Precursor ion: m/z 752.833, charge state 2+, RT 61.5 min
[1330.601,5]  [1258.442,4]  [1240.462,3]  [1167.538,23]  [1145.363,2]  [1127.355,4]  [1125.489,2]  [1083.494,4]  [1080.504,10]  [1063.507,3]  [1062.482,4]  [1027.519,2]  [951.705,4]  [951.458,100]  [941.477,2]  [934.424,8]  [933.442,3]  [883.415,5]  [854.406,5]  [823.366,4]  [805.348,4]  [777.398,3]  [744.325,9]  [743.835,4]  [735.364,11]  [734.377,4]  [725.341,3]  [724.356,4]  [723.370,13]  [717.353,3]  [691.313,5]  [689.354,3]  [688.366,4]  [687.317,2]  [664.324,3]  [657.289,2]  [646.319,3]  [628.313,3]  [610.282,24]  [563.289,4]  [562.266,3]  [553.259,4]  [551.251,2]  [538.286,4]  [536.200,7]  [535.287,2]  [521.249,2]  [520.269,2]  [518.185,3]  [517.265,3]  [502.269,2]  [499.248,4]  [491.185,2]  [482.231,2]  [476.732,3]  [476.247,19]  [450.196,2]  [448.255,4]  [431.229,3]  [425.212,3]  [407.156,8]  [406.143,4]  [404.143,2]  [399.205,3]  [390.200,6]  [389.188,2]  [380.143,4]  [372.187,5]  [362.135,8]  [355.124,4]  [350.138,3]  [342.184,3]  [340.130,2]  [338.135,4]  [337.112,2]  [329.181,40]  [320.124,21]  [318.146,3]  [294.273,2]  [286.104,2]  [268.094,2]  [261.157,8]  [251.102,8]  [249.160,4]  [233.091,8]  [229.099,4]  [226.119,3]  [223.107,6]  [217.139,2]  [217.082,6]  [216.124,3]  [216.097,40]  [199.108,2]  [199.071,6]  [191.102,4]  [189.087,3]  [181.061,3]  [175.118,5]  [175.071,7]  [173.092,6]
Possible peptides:
1) SSYSEPMIGYENK [0.99]
Elemental formula: C65H97N15O24S | Calculated mass: 1503.6552 Da | Share of listed intensity explained: 54% | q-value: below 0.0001 | Neutral mass: 1503.651 Da | Order not fixed by the main ion series: N12-K13
Fragment assignments: 175.071: b2, 189.087: internal SE-CO, 199.071: internal SE-H2O, 217.082: internal SE, 223.107: internal SY-CO, 229.099: internal PM, 233.091: internal SY-H2O, 251.102: internal SY, 261.157: y2, 320.124: b3-H2O, 338.135: b3, 342.184: internal PMI, 350.138: internal GYE, 362.135: internal YSE-H2O, 372.187: y3-H2O, 380.143: internal YSE, 390.200: y3, 399.205: internal PMIG, 407.156: b4-H2O, 536.200: b5-H2O, 553.259: y4, 562.266: internal PMIGY, 610.282: y5, 657.289: y11-NH3^2, 691.313: internal PMIGYE, 723.370: y6, 743.835: precursor-H2O^2, 744.325: precursor-NH3^2, 854.406: y7, 933.442: y8-H2O, 934.424: y8-NH3, 951.458: y8, 1062.482: y9-H2O, 1080.504: y9, 1167.538: y10, 1330.601: y11

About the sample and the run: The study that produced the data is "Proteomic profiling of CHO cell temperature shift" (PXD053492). The specimen is from Cricetulus griseus. Sample details: strain: CHO-K1 (monoclonal antibody producing); material: cells; medium: SFM-II; treatment: temperature shift to 31 °C. enzyme=trypsin. Tandem mass spectra were obtained on Orbitrap Eclipse by means of HCD fragmentation.